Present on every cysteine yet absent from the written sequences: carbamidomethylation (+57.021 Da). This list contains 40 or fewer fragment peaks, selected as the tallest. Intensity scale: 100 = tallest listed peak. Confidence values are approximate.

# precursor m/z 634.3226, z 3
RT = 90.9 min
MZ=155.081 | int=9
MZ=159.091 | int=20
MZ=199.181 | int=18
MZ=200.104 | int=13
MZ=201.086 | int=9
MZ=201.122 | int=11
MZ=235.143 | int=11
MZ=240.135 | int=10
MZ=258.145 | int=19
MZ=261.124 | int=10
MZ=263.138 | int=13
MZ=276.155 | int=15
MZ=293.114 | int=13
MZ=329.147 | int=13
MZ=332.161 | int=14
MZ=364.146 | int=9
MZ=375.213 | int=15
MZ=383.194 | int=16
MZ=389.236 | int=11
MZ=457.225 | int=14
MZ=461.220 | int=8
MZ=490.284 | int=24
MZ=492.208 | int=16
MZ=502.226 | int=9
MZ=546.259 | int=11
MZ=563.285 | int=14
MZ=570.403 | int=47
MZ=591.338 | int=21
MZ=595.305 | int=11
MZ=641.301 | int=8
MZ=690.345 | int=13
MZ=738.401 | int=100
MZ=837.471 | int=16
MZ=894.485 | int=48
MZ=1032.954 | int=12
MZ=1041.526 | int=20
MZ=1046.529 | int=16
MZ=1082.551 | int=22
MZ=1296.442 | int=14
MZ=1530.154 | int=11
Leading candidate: no peptide assigned
Observed mass: 1899.946 Da

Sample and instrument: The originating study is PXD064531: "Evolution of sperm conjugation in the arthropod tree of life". Sample details: organism: Lepyronia quadrangularis; material: spermatostyles (pooled from several males); extract: SDS-PAGE gel slice, in-gel tryptic digest; fraction: gel slice 4. The digestion used trypsin. Spectra from Orbitrap Fusion Lumos.